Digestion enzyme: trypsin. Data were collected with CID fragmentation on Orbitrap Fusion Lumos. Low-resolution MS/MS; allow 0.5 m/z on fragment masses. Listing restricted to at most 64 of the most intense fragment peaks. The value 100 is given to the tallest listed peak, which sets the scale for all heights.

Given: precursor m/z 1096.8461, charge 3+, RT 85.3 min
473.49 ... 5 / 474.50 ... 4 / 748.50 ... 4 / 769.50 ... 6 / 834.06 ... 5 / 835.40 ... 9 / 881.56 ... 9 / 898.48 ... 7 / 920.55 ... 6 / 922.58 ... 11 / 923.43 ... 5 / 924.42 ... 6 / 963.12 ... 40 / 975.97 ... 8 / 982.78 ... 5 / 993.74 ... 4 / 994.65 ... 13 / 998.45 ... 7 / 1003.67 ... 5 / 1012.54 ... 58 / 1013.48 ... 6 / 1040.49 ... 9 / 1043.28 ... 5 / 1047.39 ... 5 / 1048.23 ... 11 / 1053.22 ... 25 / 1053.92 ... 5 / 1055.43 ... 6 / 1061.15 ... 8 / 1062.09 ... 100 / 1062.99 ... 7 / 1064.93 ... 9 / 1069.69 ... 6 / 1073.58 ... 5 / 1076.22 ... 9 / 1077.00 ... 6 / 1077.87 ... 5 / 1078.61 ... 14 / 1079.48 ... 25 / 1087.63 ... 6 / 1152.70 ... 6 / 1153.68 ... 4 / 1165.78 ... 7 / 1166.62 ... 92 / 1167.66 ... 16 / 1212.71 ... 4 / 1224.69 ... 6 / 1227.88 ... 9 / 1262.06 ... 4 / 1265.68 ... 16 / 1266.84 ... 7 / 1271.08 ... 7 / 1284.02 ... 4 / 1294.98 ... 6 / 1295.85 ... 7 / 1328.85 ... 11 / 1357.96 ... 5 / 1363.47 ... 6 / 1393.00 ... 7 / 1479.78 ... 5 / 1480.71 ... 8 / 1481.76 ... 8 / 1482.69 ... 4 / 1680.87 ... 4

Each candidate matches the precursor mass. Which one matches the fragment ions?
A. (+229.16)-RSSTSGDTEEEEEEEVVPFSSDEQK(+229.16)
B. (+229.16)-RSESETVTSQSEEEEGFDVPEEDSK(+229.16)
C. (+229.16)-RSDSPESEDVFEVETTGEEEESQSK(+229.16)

The answer is A, (+229.16)-RSSTSGDTEEEEEEEVVPFSSDEQK(+229.16). Ion matches (b and y): 18 for A, 3 for B and 2 for C.

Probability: 0.99
Peak identities: b2 = 473.49, b12^2+ = 769.50, b13^2+ = 834.06, y5 = 835.40, b14^2+ = 898.48, b7 = 920.55, y6 = 922.58, y6 isotope = 923.43, b15^2+ = 963.12, b16^2+ = 1012.54, b17-H2O^2+ = 1053.22, y16-H2O^2+ = 1061.15, b17^2+ = 1062.09, y7 = 1069.69, y8 = 1166.62, y8 isotope = 1167.66, b20^2+ = 1227.88, y9 = 1265.68, y9 isotope = 1266.84, b22^2+ = 1328.85